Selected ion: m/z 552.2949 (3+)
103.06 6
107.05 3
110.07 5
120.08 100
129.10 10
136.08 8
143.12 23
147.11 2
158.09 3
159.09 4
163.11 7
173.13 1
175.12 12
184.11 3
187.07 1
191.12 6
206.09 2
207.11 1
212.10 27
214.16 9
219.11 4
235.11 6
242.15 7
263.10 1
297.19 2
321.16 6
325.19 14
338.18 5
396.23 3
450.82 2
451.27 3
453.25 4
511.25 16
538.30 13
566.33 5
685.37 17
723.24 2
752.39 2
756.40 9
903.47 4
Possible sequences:
* [Carbamidomethyl]-IAPNLADFAFSLYR (70%)
* none of these (30%)
Ions assigned: 120.08 (Imm-F); 136.08 (Imm-Y); 143.12 (a1); 158.09 (y1-NH3); 175.12 (y1); 184.11 (internal PN-CO); 187.07 (internal AD); 191.12 (internal FA-CO); 207.11 (internal FS-CO); 212.10 (internal PN); 214.16 (a2); 219.11 (internal FA); 235.11 (internal FS); 242.15 (b2); 263.10 (internal DF); 321.16 (y2-NH3); 325.19 (internal PNL); 338.18 (y2); 396.23 (internal APNL); 451.27 (y3); 453.25 (b4); 511.25 (internal FSLY); 538.30 (y4); 566.33 (b5); 685.37 (y5); 752.39 (b7); 756.40 (y6); 903.47 (y7)

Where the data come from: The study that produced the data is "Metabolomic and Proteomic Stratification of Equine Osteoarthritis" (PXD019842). Sampled organism(s): Equus caballus. Sample details: material: synovial fluid; extract: native (no depletion). Peptides were produced with trypsin as the protease. The spectra were recorded on Q Exactive.